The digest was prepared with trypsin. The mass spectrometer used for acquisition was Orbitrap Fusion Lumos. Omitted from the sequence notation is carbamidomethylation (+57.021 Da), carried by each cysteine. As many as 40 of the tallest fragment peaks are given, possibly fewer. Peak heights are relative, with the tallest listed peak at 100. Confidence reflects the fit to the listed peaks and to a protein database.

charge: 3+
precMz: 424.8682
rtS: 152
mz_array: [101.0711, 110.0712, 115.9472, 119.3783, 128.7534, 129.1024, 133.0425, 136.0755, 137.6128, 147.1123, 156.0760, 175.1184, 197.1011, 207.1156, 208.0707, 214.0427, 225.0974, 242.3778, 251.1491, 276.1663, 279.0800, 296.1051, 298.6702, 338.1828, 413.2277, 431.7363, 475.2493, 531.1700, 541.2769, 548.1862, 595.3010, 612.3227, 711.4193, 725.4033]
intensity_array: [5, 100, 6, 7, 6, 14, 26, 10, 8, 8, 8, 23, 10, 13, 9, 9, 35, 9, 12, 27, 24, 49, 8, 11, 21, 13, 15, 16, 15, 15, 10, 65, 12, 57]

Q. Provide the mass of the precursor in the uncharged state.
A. 1271.583 Da; that is (m/z − 1.00728) times 3.

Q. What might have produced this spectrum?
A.
#1 CYSHLAQHTR (confidence 99%)

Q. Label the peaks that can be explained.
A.
175.12  y1 +R
276.17  y2 +T
413.23  y3 +H
207.12  y3^2
541.28  y4 +Q
612.32  y5 +A
725.40  y6 +L
431.74  y7^2 +H
475.25  y8^2 +S
548.19  b4
595.30  y5-17
133.04  a1
296.11  a2
197.10  internal-SH-28
225.10  internal-SH
251.15  internal-HL
338.18  internal-SHL
101.07  imm. Q
110.07  imm. H
136.08  imm. Y

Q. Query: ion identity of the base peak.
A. The annotation at m/z 110.0712 is imm. H, which stands for the immonium ion of histidine.

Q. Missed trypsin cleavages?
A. Count: 0.

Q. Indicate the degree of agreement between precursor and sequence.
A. The calculated m/z comes out at 424.8683, for an error of -0.1 ppm.

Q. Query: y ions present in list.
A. y1, y2, y3, y4, y5, y6, y7 and y8.